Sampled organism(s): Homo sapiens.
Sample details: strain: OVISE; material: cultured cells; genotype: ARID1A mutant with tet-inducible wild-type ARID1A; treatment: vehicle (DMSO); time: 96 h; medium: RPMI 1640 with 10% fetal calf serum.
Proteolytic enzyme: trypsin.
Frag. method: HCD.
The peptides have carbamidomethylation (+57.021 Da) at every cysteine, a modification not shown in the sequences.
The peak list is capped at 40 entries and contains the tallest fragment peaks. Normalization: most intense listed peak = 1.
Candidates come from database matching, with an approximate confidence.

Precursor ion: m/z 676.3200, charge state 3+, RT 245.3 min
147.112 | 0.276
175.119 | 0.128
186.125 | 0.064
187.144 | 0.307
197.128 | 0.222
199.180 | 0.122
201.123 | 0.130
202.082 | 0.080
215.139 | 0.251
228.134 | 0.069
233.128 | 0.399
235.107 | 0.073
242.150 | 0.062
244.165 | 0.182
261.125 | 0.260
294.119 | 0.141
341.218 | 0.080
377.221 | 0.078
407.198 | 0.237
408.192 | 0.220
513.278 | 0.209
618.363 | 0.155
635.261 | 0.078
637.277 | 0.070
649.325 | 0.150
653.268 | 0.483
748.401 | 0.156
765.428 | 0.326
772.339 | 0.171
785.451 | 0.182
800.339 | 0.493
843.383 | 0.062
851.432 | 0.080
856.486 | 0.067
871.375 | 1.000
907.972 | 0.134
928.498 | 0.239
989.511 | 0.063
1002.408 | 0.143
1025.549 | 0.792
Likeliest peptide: [Acetyl]-HNIMDFAMPYFIQVMK
Estimated probability: 0.99
Calculated monoisotopic mass: 2025.9515 Da
Error: -6.6 ppm
Cleavages seen: 11 of 15
From protein: Clathrin heavy chain 1 (CLTC, Q00610)
Residues: 1589-1604
Taxon: Homo sapiens
Observed mass: 2025.938 Da
Stretches of unproven order: H1-N2, M4-D5, I12-Q13, V14-M15
Matched peaks: y1 +K 147.112, y3 +VM 377.221, y5 +IQ 618.363, y6 +F 765.428, y7 +Y 928.498, y8 +P 1025.549, y8++ 513.278, b2 +[Acetyl]-HN 294.119, b3 +I 407.198, b5 +MD 653.268, b6 +F 800.339, b7 +A 871.375, b8 +M 1002.408, y2-NH3 261.125, y6-NH3 748.401, b5-H2O 635.261, a6 772.339, a7 843.383, internal NI 228.134, internal IQ 242.150, internal IQV 341.218, internal PYF 408.192